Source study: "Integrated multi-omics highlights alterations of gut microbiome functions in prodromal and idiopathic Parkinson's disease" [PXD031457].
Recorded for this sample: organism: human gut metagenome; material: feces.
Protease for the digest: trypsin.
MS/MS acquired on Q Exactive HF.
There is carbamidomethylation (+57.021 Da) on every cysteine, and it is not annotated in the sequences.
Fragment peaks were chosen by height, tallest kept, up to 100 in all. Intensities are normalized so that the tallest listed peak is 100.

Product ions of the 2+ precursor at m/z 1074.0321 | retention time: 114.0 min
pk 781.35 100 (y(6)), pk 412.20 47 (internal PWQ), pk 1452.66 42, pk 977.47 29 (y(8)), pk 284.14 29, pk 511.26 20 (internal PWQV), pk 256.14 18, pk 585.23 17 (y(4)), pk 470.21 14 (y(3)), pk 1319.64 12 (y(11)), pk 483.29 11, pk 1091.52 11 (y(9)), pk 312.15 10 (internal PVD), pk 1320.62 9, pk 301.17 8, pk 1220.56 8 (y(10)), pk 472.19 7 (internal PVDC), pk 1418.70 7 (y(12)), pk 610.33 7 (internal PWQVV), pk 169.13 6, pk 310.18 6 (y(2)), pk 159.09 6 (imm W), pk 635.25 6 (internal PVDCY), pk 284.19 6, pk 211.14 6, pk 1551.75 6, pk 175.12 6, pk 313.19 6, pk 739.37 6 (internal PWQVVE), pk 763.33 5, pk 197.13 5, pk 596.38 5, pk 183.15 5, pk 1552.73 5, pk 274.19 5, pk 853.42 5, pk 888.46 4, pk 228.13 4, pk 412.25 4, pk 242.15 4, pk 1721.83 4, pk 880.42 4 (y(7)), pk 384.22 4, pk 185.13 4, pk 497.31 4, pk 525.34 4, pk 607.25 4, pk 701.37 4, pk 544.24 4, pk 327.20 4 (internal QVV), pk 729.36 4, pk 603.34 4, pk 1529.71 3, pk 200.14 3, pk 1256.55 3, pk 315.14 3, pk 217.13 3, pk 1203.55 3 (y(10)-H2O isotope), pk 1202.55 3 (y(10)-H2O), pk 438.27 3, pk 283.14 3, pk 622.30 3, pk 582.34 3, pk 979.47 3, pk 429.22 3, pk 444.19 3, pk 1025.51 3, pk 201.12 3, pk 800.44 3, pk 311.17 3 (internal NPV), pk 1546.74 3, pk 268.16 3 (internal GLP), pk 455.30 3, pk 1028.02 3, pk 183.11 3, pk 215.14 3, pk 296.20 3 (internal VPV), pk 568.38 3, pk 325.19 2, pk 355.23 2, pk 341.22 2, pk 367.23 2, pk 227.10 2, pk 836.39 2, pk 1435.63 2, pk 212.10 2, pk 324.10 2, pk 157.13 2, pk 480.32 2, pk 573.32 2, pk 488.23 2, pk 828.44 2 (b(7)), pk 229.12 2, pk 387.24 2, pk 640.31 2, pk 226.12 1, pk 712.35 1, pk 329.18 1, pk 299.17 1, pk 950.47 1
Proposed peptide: FGLPWQVVENPVPVDCYK (high, 99%)
Modifications: only the fixed ones; Molecular formula: C101H147N23O27S; Bonds covered: 10 of 17; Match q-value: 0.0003